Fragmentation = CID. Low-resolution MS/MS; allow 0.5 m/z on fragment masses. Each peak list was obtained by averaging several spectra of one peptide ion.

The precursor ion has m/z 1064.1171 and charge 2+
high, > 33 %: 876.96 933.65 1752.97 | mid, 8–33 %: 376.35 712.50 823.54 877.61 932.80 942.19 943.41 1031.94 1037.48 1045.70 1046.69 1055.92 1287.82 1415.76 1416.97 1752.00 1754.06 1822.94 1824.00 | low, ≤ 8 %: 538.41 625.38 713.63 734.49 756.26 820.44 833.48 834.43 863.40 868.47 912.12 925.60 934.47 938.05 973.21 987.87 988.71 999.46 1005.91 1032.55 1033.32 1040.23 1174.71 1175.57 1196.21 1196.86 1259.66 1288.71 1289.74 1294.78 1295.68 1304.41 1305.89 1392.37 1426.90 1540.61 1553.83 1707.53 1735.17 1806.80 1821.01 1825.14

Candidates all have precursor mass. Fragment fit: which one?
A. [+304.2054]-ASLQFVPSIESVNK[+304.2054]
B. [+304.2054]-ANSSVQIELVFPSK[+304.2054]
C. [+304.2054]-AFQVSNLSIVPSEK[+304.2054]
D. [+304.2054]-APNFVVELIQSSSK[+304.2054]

The answer is D. Matched b and y ions: 5 for A, 4 for B, 4 for C and 14 for D.

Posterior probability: 98%
Interpreted peaks: 538.41 -> y2, 625.38 -> y3, 712.50 -> y4, 1294.78 -> y9, 1752.00 -> y13, 876.96 -> y13^2, 376.35 -> b1, 734.49 -> b4, 833.48 -> b5, 932.80 -> b6, 1174.71 -> b8, 1287.82 -> b9, 1415.76 -> b10, 823.54 -> y5-NH3, 713.63 -> y4+i, 834.43 -> b5+i, 1175.57 -> b8+i, 1288.71 -> b9+i, 1295.68 -> y9+i